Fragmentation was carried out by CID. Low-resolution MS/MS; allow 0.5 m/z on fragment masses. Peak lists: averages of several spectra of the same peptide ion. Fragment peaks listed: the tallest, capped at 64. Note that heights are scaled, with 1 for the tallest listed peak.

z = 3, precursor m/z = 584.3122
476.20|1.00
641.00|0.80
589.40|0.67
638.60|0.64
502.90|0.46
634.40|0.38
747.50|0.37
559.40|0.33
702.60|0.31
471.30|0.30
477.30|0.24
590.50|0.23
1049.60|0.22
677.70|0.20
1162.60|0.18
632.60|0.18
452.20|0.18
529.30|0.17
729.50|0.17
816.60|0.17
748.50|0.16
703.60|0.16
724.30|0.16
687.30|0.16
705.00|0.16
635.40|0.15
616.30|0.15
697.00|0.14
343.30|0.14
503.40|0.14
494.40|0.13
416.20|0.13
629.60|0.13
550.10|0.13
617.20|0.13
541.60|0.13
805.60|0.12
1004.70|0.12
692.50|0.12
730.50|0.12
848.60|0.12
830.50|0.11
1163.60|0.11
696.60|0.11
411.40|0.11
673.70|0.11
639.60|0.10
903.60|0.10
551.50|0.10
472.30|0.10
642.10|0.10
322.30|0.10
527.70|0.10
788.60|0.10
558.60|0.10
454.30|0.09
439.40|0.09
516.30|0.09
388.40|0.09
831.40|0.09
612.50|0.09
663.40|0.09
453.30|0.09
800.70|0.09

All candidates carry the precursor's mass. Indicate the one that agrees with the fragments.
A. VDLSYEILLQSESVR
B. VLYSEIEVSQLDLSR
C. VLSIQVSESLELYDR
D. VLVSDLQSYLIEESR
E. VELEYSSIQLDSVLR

Pick E, VELEYSSIQLDSVLR.

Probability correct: 0.99
Assigned peaks:
- b4, 471.30
- y10²⁺, 559.40
- y5, 589.40
- y5 iso1, 590.50
- b5, 634.40
- b5 iso1, 635.40
- y11²⁺, 641.00
- y6, 702.60
- y6 iso1, 703.60
- y7, 830.50
- b9, 1049.60
- b10, 1162.60
- b10 iso1, 1163.60